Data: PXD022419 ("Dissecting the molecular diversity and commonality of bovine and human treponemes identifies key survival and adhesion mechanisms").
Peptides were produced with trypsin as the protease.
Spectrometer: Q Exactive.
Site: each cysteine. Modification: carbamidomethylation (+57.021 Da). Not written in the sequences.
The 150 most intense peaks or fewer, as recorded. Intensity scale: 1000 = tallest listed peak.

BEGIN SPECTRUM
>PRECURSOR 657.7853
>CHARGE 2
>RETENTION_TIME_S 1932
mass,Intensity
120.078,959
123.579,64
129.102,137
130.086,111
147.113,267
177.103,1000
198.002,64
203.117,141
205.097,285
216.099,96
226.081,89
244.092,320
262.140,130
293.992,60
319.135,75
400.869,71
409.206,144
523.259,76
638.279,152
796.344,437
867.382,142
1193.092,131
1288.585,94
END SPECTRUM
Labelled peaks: y1 at 147.113; y2 at 262.140; y3 at 409.206; y4 at 523.259; y5 at 638.279; y7 at 796.344; y8 at 867.382; b2 at 205.097; b3 at 319.135; y1-H2O at 129.102; y1-NH3 at 130.086; a2 at 177.103; int(NE-CO) at 216.099; int(NE-H2O) at 226.081; int(NE) at 244.092
Peptide call: GFNEASADNFDK
Match probability: 99%
Close rivals: none found
Modified residues: none
Formula: C56H79N15O22
Calculated mass: 1313.5524 Da
Stretches of unproven order: G1-F2, S6-A7